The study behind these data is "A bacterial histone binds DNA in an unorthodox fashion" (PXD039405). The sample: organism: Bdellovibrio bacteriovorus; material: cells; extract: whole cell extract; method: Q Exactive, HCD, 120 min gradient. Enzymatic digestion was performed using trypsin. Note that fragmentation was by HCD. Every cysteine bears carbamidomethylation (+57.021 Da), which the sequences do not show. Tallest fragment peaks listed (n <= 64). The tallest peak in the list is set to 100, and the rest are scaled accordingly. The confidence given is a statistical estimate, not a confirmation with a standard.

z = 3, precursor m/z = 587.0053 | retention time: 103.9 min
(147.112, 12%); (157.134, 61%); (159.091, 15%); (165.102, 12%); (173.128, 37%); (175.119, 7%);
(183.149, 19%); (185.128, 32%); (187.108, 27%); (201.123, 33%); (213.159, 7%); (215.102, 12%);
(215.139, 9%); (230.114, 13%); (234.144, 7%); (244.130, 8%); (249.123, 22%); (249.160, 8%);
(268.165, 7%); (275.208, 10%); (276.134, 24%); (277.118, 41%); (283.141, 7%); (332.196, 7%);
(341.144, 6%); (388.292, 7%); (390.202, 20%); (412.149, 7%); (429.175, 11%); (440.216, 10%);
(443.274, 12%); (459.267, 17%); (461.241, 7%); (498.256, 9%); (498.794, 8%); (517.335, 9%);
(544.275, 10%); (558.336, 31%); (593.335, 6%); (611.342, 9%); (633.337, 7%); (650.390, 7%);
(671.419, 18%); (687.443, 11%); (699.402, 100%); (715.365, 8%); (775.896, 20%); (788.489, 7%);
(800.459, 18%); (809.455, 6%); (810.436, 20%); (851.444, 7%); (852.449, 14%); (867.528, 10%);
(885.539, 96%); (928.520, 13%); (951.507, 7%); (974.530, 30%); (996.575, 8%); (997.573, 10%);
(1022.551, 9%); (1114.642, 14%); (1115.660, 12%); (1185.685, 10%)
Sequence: ALFELATQPTAVELKK
Match probability: 0.99
Elemental formula: C81H135N19O24
Precursor error: +0.8 ppm
Matched intensity: 34%
Protein: PpiC domain-containing protein (B9G79_06975, A0A1Z3N774)
Species: Bdellovibrio bacteriovorus
Identified fragments: y1 147.112, a2 157.134, b2 185.128, y2 275.208, b3 332.196, y3 388.292, int LFE 390.202, y8++ 443.274, b4 461.241, int PTAVE 498.256, y9-NH3++ 498.794, y4 517.335, int PTAVEL 611.342, y6 687.443, y7 788.489, y8-H2O 867.528, y8 885.539, y9-NH3 996.575, y9-NH3 M+1 997.573, y10 1114.642, y11 1185.685